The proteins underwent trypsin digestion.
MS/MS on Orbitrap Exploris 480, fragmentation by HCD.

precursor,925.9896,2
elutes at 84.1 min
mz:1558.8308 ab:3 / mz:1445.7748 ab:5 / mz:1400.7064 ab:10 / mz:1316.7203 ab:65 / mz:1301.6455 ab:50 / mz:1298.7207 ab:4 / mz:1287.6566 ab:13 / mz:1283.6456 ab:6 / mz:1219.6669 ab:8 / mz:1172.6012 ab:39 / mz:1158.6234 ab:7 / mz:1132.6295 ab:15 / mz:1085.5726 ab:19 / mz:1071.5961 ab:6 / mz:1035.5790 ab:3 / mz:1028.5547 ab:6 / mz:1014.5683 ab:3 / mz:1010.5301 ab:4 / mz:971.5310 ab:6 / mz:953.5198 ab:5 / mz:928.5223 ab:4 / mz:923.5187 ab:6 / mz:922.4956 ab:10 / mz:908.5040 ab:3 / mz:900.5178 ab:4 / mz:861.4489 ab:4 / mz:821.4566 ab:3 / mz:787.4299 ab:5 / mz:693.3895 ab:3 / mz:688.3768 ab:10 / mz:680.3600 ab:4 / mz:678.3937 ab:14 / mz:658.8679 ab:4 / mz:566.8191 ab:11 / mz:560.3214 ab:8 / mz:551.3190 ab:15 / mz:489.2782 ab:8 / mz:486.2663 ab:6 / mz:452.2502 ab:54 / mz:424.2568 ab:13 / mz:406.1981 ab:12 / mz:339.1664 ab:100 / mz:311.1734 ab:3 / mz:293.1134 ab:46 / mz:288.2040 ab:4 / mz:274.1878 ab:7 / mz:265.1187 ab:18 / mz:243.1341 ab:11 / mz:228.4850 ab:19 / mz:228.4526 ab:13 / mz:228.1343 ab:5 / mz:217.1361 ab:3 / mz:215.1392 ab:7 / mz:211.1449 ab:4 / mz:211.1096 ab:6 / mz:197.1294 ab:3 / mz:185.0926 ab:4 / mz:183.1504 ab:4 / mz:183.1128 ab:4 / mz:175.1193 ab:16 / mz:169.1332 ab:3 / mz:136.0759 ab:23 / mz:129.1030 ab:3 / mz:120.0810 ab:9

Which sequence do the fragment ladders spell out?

The neutral mass of the precursor (m/z 925.9896, 2+) is 1849.965 Da.

The y-ion series, read from the C-terminus, with a start of 19.018 (water plus a proton):
y1 175.1193: +156.1015 = R
y 693.3895: +518.2702 = residues not identified by this step
y 821.4566: +128.0671 = Q
y 922.4956: +101.0390 = T
y 1035.5790: +113.0834 = L/I
y 1132.6295: +97.0505 = P
y 1219.6669: +87.0374 = S
y 1316.7203: +97.0534 = P
y 1445.7748: +129.0545 = E
Last y ion to MH+: 405.20 = residues not identified by this step

b series, read from the N-terminus, starting from a proton (1.007):
b2 293.1134: +292.1061 = tentatively E + Y, order unknown
b3 406.1981: +113.0847 = L/I

What the steps support is (292.1061 Da)LEPSPLTQ(518.2702 Da)R; they leave the rest open. Read L as L or I.

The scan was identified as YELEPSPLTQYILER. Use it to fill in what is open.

The gap of 292.1061 is YE, calculated 292.106.
The gap of 518.2702 is YILE, calculated 518.274.
The whole peptide comes to 1849.946 Da, against 1849.965 measured.

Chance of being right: 90%
Explained peaks: 136.0759 immonium Y; 175.1193 y1; 265.1187 a2; 293.1134 b2; 406.1981 b3; 566.8191 y9++; 658.8679 y11++; 693.3895 y5; 821.4566 y6; 922.4956 y7; 1035.5790 y8; 1132.6295 y9; 1219.6669 y10; 1298.7207 y11-H2O; 1316.7203 y11; 1445.7748 y12; 1558.8308 y13